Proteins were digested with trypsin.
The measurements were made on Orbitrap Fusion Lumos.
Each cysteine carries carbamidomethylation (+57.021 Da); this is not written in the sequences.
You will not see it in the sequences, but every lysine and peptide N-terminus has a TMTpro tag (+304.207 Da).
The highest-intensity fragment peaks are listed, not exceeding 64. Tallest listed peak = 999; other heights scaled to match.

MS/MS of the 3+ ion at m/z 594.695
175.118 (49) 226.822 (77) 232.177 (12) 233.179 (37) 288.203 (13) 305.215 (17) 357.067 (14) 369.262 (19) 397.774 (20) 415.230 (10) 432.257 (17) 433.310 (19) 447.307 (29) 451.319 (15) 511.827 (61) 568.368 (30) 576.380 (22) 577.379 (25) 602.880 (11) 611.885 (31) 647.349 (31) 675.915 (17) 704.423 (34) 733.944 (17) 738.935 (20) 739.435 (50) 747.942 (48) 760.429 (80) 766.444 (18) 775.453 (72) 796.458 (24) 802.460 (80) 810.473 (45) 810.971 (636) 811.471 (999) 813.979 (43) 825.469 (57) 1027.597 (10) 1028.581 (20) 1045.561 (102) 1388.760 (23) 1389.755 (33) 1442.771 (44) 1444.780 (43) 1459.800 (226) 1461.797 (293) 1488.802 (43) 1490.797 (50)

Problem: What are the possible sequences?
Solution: KGVELSQGSLR
Match confidence: very strong, 99%

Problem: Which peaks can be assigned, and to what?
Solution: y1 175.12, y2 288.20, y4 432.26, y6 647.35, y7 760.43, y10 1045.56, b1^2 369.26, b2^2 397.77, b3^2 447.31, b4^2 511.83, b5^2 568.37, b6^2 611.89, b7^2 675.92, b8^2 704.42, b9^2 747.94, y4-17 415.23, b6-18^2 602.88, b9-18^2 738.94, b9-17^2 739.44, intact tag 305.22

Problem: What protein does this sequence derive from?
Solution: Bdellovibrio beta-sandwich domain-containing protein (Bd1046, Q6MP22), residues 398 to 408.

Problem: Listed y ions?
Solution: y1, y2, y4, y6, y7 and y10.

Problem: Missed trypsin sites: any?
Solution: missed=1; after K1.